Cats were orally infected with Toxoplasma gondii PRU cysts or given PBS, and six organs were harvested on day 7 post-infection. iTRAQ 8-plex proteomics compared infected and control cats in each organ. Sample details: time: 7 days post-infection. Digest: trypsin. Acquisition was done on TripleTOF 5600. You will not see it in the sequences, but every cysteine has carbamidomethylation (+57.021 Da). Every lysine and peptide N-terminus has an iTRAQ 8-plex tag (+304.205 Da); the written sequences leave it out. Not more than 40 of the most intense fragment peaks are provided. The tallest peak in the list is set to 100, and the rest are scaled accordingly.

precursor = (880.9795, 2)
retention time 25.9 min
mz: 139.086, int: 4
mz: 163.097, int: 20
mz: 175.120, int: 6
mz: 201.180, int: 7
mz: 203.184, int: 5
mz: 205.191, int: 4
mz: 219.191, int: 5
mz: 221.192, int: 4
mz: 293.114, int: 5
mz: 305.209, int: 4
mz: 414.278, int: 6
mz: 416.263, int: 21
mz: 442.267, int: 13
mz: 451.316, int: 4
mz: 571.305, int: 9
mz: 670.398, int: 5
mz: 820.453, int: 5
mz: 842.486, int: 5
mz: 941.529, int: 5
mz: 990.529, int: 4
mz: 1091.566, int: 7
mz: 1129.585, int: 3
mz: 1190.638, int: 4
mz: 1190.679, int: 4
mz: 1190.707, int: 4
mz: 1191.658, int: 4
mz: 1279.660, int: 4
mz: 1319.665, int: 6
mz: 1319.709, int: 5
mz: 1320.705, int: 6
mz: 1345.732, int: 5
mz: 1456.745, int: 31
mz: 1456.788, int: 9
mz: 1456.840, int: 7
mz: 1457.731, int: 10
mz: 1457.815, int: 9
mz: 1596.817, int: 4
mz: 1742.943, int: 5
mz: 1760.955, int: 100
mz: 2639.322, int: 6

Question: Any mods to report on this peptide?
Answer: The answer is no.

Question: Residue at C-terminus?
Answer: The residue is arginine (R).

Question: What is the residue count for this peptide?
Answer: Its length is 14 residues.

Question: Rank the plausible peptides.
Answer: {"HEVTAVFAADAVAR": "firm, 99%"}

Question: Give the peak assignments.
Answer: 1760.955: parent | 416.263: y4 | 442.267: b1 | 571.305: b2 | 1091.566: y11 | 414.278: a1 | 175.120: y1 | 1320.705: y13 iso1 | 1319.709: y13 | 1345.732: b10 | 941.529: b6 | 990.529: y10 | 305.209: tag ion | 1190.638: y12

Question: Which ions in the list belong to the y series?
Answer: y1, y4, y10, y11, y12 and y13.